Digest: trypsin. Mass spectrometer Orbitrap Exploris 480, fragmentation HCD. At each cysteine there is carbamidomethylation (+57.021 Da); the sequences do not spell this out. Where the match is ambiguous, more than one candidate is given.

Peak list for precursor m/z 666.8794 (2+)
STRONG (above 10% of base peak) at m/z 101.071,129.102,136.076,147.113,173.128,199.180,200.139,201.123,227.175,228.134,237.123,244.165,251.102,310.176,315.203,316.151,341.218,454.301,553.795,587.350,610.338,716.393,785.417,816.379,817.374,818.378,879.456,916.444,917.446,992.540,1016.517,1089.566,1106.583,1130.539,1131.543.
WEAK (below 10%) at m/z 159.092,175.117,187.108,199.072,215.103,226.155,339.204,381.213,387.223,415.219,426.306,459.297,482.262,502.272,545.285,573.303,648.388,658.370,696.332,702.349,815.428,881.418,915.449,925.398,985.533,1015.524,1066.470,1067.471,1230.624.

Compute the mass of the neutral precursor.
1331.744 Da, where the mass equals 2 times (m/z − 1.00728).

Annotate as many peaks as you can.
147.113 y1+
244.165 y2+
459.297 y4+
587.350 y5+
716.393 y6+
879.456 y7+
992.540 y8+
1106.583 y9+
553.795 y9++
610.338 y10++
227.175 b2+
341.218 b3+
454.301 b4+
129.102 y1-H2O+
226.155 y2-H2O+
1089.566 y9-NH3+
545.285 y9-NH3++
199.180 a2+
426.306 a4+
658.370 p-NH3++
200.139 int. LN-CO
228.134 int. LN
101.071 Q immonium
136.076 Y immonium

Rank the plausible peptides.
1. LLNLYEQSKPK (99%)
Probably mixed in: TVDVVDEAGEPAK/2 at m/z 665.33, with b2+ 201.123, y3+ 315.203, b3+ 316.151, b4+ 415.219, y8+ 816.379